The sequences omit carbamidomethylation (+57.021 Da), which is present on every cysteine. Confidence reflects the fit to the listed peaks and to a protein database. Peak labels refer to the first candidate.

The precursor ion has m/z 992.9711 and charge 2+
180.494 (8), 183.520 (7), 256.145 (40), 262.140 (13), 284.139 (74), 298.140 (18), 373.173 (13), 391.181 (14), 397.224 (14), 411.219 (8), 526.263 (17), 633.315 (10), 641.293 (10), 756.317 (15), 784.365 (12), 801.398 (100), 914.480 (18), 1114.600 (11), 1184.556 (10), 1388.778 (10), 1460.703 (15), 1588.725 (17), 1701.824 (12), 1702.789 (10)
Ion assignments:
- 801.40: y7
- 284.14: b2
- 256.15: a2
- 914.48: y8
- 298.14: PAE internal
- 526.26: b4
- 1588.73: y14
- 756.32: b6
- 397.22: b3
- 391.18: y3
- 262.14: y2
- 373.17: y3-H2O
- 1701.82: y15
- 784.37: y7-NH3
- 1114.60: y10
- 633.32: y5
- 641.29: b5
- 1184.56: b10
Top candidate: PWLEDDDSLLPAEIEDK - 99%
Modified residues: none; Elemental formula: C88H133N19O33; Mass error: -1.8 ppm; Cleavages seen: 11 of 16; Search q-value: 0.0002; Protein match: Interphotoreceptor matrix proteoglycan 2 (IMPG2, Q9BZV3); Protein positions: 631-647; Species: Homo sapiens; Observed mass: 1983.928 Da; Stretches of unproven order: P1-W2, S8-L9, P11-A12, E13-I14, D16-K17

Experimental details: The sample under study is from Homo sapiens. Experimental condition: material: retinal pigment epithelium, organelle-enriched fraction; clinical group: early AMD (Minnesota Grading System stage 2). Protease used: trypsin. Instrument of acquisition: Orbitrap Fusion Lumos.